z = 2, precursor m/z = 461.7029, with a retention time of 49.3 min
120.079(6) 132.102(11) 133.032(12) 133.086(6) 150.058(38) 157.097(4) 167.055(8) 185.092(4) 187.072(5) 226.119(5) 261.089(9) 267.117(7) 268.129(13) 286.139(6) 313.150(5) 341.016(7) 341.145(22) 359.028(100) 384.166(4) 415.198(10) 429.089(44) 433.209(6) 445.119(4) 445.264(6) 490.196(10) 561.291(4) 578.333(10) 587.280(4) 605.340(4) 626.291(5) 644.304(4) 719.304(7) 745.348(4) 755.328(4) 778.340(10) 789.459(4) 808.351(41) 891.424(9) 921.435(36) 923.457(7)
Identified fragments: y1 150.058 | y5 490.196 | b2 185.092 | b3 286.139 | b4 433.209 | b6 587.280 | b7 644.304 | y2-18 261.089 | b3-18 268.129 | b4-18 415.198 | b7-18 626.291 | b8-18 755.328 | a2 157.097 | internal-PGGE 341.145 | Imm-F 120.079
Putative peptide: SPTFPGGEM - very strong
Modified residues: none
Calculated monoisotopic mass: 921.3902 Da
Precursor error: +1.1 ppm
Intensity explained: 29%
Species: Homo sapiens
Order not fixed by the main ion series: S1-P2, P5-G6

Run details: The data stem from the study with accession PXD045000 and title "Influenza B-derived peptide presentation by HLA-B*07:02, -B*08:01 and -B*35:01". Sampled organism(s): Homo sapiens. The sample: strain: C1R.B*07:02; material: B-lymphoblastoid cells; genotype: transfected with HLA-B*07:02; treatment: uninfected; extract: HLA class I peptides immunopurified with W6/32 antibody; fraction: pool 5. Prep note: protease digestion skipped. Source instrument: Q Exactive.